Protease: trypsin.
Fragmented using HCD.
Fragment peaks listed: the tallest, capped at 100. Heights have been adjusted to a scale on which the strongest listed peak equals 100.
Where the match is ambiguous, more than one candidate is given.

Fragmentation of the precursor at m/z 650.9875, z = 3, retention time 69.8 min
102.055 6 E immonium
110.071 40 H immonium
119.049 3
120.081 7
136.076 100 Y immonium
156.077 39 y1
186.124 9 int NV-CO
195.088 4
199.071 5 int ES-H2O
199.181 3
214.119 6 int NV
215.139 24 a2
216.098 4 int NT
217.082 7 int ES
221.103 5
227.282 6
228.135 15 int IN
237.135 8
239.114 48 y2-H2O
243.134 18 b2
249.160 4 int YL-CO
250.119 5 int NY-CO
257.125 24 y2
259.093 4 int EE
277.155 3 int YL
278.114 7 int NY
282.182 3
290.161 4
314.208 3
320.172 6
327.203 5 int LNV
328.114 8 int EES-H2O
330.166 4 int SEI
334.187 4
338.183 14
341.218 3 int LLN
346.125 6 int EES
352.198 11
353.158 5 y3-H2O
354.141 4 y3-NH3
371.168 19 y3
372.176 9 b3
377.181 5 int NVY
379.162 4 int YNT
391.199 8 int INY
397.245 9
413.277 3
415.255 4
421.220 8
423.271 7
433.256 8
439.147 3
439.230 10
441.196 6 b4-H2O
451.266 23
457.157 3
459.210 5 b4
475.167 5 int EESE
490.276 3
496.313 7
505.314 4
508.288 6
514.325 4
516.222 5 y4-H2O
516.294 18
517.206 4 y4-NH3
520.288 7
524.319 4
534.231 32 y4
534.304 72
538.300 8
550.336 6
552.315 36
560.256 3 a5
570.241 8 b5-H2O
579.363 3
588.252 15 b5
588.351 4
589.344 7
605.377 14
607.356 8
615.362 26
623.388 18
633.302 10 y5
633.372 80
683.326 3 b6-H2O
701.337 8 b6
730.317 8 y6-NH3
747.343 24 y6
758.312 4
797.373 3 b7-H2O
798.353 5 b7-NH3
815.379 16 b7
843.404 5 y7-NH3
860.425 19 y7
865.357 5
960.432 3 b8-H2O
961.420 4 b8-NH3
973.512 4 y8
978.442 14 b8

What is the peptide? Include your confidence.
IEESEINYLLNVYNTH (confident)